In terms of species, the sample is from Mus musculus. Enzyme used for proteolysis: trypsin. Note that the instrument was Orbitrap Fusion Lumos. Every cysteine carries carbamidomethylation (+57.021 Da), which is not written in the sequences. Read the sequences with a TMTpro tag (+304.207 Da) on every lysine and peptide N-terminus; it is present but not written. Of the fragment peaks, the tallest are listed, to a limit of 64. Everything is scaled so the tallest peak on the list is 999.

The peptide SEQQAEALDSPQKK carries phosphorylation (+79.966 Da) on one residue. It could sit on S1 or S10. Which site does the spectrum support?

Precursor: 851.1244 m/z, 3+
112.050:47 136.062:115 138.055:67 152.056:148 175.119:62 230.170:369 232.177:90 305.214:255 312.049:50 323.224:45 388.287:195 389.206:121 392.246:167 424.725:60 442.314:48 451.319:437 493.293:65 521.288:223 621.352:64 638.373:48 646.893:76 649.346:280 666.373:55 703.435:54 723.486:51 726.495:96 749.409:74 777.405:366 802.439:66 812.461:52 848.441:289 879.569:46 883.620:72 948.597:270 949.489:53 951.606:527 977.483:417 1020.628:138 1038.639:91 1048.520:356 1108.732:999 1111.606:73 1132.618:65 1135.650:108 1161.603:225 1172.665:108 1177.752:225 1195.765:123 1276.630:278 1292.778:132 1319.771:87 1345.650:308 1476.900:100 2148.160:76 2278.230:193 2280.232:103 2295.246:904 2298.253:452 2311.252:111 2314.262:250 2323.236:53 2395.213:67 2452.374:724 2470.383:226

S10 is the modified position, so the peptide reads SEQQAEALDS[+79.9663]PQKK. The assignment to S10 agrees with b(4) at 777.405, b(6) at 977.483 and b(7) at 1048.520, while the assignment to S1 does not.

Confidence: firm
Identified fragments: whole tag at 305.21; b(1) at 392.25; y(2)²⁺ at 442.31; y(1) at 451.32; a(2) at 493.29; b(2) at 521.29; a(3) at 621.35; y(5)²⁺ at 638.37; y(6)-H3PO4²⁺ at 646.89; b(3) at 649.35; y(7)-H3PO4²⁺ at 703.44; a(4) at 749.41; b(4) at 777.41; b(5) at 848.44; y(2) at 883.62; a(6) at 949.49; b(6) at 977.48; b(7) at 1048.52; y(4) at 1108.73; b(8) at 1161.60; y(5)-H3PO4 at 1177.75; b(9) at 1276.63; y(6)-H3PO4 at 1292.78; b(10)-H3PO4 at 1345.65; y(8)-H3PO4 at 1476.90